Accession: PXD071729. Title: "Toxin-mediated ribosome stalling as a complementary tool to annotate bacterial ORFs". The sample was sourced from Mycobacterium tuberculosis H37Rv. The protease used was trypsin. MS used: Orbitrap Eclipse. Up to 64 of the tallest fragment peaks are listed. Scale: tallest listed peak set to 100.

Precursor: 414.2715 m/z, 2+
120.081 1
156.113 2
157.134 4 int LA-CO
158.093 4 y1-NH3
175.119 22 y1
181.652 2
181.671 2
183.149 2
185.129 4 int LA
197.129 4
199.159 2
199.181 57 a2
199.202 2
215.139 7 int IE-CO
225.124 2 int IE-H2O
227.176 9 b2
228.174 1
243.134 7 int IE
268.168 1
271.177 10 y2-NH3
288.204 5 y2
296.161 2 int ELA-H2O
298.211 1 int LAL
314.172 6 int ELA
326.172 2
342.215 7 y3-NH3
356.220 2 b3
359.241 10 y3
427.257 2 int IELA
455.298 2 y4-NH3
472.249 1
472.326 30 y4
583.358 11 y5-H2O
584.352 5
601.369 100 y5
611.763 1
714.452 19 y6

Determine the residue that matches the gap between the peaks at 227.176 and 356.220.
The gap is 129.044, which matches glutamate (E), residue mass 129.043.

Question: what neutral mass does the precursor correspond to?
Multiplying (m/z − 1.00728) by 2 gives a neutral mass of 826.528 Da.

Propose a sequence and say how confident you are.
  LIELALR [0.99]

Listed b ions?
b2 and b3.

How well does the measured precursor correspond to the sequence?
The computed m/z is 414.2711; the error is therefore +1.0 ppm.